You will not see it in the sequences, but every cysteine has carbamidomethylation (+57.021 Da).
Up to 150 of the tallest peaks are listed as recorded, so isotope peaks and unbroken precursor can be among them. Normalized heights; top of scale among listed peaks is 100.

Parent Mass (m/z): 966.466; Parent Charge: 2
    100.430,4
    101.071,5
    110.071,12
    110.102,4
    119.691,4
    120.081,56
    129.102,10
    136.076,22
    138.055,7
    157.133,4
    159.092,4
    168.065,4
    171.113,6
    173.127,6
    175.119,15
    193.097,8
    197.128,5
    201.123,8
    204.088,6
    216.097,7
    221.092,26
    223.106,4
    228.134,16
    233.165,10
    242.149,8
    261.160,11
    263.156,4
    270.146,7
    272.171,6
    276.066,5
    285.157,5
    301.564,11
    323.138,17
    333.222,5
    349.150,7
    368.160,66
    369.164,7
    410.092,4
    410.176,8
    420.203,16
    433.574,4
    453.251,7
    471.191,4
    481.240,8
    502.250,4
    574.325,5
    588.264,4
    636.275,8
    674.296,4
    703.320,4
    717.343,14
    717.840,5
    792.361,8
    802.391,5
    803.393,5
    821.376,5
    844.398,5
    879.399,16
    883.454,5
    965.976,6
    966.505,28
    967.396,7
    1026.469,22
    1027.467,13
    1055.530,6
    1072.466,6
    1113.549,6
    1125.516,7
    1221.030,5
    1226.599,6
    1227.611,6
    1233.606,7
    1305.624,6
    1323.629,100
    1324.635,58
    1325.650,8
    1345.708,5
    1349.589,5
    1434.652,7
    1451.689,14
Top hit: GYFIQPTVFSGVTDNMR (near certain)
Molecular formula: C87H130N22O26S
Calculated mass: 1930.9247 Da
Matched intensity: 64%
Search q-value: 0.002
Specificity: one end was not made by the enzyme
Residues whose order the peaks leave open: G1-Y2, G11-V12, T13-D14, N15-M16
Marked peaks: 101.071 [imm Q], 120.081 [imm F], 136.076 [imm Y], 173.127 [int TV-CO], 175.119 [y1], 193.097 [a2], 201.123 [int TV], 221.092 [b2], 233.165 [int FI-CO], 242.149 [int IQ], 261.160 [int FI], 368.160 [b3], 369.164 [b3 isotope], 420.203 [y3], 453.251 [a4], 481.240 [b4], 636.275 [y5], 717.343 [y6-H2O], 792.361 [y7], 879.399 [y8], 1026.469 [y9], 1027.467 [y9 isotope], 1125.516 [y10], 1226.599 [y11], 1227.611 [y11 isotope], 1305.624 [y12-H2O], 1323.629 [y12], 1324.635 [y12 isotope], 1325.650 [y12 2nd isotope], 1434.652 [y13-NH3], 1451.689 [y13]

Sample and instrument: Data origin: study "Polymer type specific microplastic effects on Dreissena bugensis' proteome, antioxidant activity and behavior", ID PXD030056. Species sampled: Dreissena rostriformis bugensis. Recorded for this sample: material: digestive gland. Protease: trypsin. Instrument for these spectra: Q Exactive HF-X.